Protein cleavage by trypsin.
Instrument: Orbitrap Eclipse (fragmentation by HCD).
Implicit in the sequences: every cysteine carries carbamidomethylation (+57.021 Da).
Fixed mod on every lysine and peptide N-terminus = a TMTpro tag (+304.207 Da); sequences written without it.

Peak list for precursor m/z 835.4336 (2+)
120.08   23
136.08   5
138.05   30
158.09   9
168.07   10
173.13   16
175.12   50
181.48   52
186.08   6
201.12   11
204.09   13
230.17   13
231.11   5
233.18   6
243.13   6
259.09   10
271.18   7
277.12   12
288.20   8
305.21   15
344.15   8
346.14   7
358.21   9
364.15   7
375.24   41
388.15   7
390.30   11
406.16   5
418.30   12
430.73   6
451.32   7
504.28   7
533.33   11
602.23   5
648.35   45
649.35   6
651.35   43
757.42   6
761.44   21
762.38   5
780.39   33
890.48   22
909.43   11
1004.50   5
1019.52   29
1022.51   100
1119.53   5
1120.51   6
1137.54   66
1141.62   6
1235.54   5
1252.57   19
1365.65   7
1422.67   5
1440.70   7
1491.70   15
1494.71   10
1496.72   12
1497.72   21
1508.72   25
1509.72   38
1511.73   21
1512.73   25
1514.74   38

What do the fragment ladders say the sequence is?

For the precursor at m/z 835.4336 in charge state 2+, the neutral mass is 1668.853 Da.

Beginning at water plus a proton (19.018), read the y ions from the C-terminus:
y1 175.12: +156.10 = R
y2 288.20: +113.08 = L/I
y3 375.24: +87.04 = S
y4 504.28: +129.04 = E
y5 651.35: +147.07 = F
y6 780.39: +129.04 = E
y7 909.43: +129.04 = E
y8 1022.51: +113.08 = L/I
y9 1137.54: +115.03 = D
y10 1252.57: +115.03 = D
Intact peptide (MH+) less the final y ion: 417.29 = L/I with the terminal +304.21

b series | from N-terminus | start H+ (1.007):
b1 418.30: +417.29 = L/I with the terminal +304.21
b2 533.33: +115.03 = D
b3 648.35: +115.02 = D
b4 761.44: +113.09 = L/I
b5 890.48: +129.04 = E
b6 1019.52: +129.04 = E

The spectrum matches LDDIEEFESIR, whose calculated mass is 1668.853 Da. The steps do not tell L from I, so the letters chosen there are not shown by the ladders.

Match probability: 99%
Interpreted peaks:
1022.51,y8
1137.54,y9
175.12,y1
648.35,b3
651.35,y5
375.24,y3
780.39,y6
1019.52,b6
120.08,Imm-F
890.48,b5
761.44,b4
1252.57,y10
173.13,internal-SI-28
305.21,intact tag
277.12,internal-EF
418.30,b1
909.43,y7
390.30,a1
201.12,internal-SI
533.33,b2
259.09,internal-EE
158.09,y1-17
358.21,y3-17
288.20,y2
344.15,internal-DDI
346.14,internal-FES-18
504.28,y4
388.15,internal-EEF-18
271.18,y2-17
364.15,internal-FES
243.13,internal-IE
1120.51,y9-17
406.16,internal-EEF
762.38,y6-18
1004.50,y8-18
1235.54,y10-17
1119.53,y9-18